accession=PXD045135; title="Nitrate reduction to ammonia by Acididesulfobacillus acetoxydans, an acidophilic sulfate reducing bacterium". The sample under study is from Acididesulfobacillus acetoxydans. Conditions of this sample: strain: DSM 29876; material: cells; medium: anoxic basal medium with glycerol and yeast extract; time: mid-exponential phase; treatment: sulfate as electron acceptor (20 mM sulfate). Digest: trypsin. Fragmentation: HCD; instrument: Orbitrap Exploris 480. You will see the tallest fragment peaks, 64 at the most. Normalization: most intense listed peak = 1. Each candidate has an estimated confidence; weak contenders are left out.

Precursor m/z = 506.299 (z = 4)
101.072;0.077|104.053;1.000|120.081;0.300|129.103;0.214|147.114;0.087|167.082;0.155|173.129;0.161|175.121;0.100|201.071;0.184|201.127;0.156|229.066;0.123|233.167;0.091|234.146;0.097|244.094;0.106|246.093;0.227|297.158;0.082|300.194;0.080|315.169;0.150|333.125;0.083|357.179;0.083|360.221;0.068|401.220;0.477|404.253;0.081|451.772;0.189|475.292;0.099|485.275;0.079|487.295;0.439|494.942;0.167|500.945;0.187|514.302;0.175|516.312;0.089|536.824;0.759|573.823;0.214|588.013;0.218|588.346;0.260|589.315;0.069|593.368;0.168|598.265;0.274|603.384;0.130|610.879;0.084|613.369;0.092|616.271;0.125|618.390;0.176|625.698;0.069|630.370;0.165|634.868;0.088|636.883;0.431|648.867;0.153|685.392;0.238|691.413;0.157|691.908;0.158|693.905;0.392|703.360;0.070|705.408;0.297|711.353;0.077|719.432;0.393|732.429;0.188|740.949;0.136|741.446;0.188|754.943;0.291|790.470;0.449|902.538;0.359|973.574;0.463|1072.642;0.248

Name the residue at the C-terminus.
Arginine [R].

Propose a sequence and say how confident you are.
RFLGDNVQRPLLVLPER (prob. 99%)

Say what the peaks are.
101.072 [Q immonium] | 120.081 [F immonium] | 175.121 [y1] | 401.220 [y3] | 514.302 [y4] | 589.315 [b5] | 610.879 [y10++] | 613.369 [y5] | 648.867 [b11++] | 703.360 [b6] | 705.408 [b12++] | 754.943 [b13++]
Apparently also in the isolation window: MNSIVAGLEKIQSK (3+), giving 147.114 [y1] | 234.146 [y2] | 246.093 [b2] | 333.125 [b3] | 475.292 [y4] | 603.384 [y5] | 732.429 [y6] | 902.538 [y8] | 973.574 [y9] | 1072.642 [y10]